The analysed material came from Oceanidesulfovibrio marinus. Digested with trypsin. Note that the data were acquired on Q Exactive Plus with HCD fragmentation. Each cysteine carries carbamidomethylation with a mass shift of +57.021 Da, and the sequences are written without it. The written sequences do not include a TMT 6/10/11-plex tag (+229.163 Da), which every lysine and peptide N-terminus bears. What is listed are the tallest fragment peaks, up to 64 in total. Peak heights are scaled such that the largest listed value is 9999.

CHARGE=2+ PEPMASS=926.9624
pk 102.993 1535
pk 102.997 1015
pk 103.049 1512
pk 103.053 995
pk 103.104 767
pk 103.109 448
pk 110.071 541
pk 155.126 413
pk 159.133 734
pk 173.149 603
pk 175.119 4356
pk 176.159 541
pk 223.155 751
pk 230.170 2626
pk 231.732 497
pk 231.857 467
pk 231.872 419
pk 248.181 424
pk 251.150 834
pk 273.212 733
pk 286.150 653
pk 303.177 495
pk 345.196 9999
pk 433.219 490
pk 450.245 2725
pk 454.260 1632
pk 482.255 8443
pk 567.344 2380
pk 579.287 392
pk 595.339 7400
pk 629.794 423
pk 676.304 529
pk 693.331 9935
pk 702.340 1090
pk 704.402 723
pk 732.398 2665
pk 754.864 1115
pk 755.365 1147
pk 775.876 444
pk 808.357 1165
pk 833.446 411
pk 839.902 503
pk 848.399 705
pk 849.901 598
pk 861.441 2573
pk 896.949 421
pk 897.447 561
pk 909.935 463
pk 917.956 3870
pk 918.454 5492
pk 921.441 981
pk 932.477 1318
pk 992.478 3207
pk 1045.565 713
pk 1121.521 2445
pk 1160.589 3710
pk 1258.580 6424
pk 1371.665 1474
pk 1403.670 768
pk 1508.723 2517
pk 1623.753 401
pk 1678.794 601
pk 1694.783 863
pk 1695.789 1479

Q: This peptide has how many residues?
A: The peptide has 13 residues.

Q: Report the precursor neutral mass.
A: 1851.910 Da, calculated as (m/z − 1.00728) × 2.

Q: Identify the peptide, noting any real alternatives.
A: DHIHEALDNEFQR (99%)

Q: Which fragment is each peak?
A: 345.20 [b1], 693.33 [y5], 482.26 [b2], 595.34 [b3], 1258.58 [y10], 918.45 [precursor-NH3²⁺], 175.12 [y1], 917.96 [precursor-H2O²⁺], 1160.59 [b8], 992.48 [y8], 450.25 [y3], 732.40 [b4], 230.17 [whole tag], 861.44 [b5], 1508.72 [y12], 1121.52 [y9], 567.34 [a3], 454.26 [a2], 1371.67 [y11], 932.48 [b6], 808.36 [y6], 755.37 [y12²⁺ iso1], 754.86 [y12²⁺], 702.34 [b10²⁺], 921.44 [y7], 251.15 [HI internal], 1403.67 [b10], 223.16 [HI-CO internal], 704.40 [a4], 1045.57 [b7], 286.15 [y2-NH3], 1678.79 [b12], 110.07 [imm H], 676.30 [y5-NH3], 839.90 [b12²⁺], 303.18 [y2], 433.22 [y3-NH3], 775.88 [b11²⁺], 629.79 [y10²⁺], 833.45 [a5], 579.29 [y4]

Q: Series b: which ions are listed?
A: b1, b2, b3, b4, b5, b6, b7, b8, b10, b11 and b12.

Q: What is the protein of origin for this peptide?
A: 4Fe-4S dicluster domain-containing protein (E8L03_10985, A0ABX6NFS2), residues 12 to 24 (shared; other genes: 1).

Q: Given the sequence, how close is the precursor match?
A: +1.9 ppm, based on a calculated m/z of 926.9606.